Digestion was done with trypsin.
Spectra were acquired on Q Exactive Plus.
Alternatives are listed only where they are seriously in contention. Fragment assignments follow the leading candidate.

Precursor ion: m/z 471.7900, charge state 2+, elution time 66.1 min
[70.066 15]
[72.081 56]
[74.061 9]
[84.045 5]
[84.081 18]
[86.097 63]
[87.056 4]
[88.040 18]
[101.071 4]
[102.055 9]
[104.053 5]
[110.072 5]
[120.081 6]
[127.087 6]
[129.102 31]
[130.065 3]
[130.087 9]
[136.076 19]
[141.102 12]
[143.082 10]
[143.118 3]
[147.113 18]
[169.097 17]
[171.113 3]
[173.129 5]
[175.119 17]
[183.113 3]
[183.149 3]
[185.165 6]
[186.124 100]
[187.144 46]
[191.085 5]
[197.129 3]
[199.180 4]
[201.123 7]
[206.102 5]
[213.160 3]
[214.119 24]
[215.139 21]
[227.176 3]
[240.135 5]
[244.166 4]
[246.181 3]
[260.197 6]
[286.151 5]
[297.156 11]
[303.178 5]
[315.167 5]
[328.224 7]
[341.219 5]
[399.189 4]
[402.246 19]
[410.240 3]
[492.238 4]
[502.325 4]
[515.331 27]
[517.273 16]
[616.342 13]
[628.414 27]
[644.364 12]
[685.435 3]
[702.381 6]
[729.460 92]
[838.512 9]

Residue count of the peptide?
Number of residues: 8.

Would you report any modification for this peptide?
The answer is no.

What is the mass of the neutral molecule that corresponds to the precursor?
941.565 Da, obtained as 2 × (m/z − 1.00728).

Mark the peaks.
- y1, 175.119
- y2, 303.178
- y3, 402.246
- y4, 515.331
- y5, 628.414
- y6, 729.460
- b2, 214.119
- b3, 315.167
- y2-NH3, 286.151
- b3-H2O, 297.156
- b4-H2O, 410.240
- a1, 87.056
- a2, 186.124
- internal VT-CO, 173.129
- internal VT-H2O, 183.113
- internal LV-CO, 185.165
- internal TI-CO, 187.144
- internal TI-H2O, 197.129
- internal IL-CO, 199.180
- internal VT, 201.123
- internal LV, 213.160
- internal TI, 215.139
- internal IL, 227.176
- internal TIL, 328.224
- internal LVQ, 341.219
- imm(V), 72.081
- imm(T), 74.061
- imm(Q-NH3), 84.045
- imm(L/I), 86.097
- imm(Q), 101.071

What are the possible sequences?
NVTILVQR
How sure: very strong, 99%

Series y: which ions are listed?
y1, y2, y3, y4, y5 and y6.

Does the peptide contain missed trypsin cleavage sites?
None were missed.